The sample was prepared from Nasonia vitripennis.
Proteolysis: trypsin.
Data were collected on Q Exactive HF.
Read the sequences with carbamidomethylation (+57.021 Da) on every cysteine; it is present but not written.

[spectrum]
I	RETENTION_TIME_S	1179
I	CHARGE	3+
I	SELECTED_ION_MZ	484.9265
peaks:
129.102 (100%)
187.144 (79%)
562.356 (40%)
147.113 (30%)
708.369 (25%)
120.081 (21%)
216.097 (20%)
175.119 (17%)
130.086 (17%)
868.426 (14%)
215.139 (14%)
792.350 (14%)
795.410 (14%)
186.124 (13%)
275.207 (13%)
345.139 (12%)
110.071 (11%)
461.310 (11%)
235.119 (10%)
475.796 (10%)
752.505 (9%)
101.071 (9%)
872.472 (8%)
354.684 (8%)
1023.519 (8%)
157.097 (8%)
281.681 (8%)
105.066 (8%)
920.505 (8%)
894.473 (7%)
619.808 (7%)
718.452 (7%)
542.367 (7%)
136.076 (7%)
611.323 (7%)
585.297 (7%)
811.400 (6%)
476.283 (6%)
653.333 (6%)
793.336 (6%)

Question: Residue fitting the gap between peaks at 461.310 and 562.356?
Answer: The step is 101.046; threonine (T) has residue mass 101.048 and matches it.

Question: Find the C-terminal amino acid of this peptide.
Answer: K (lysine).

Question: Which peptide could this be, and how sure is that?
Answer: GKEAFSDGVTSVKK
Certainty: 99%

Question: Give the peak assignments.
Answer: y1 at 147.11 | y2 at 275.21 | y4 at 461.31 | y5 at 562.36 | y5(2+) at 281.68 | y7 at 718.45 | y9 at 920.51 | b2 at 186.12 | b8 at 792.35 | y1-H2O at 129.10 | y1-NH3 at 130.09 | Imm-F at 120.08

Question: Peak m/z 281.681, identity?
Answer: The ion observed at m/z 281.681 is y5(2+). It represents the last 5 residues (TSVKK), charge 2+.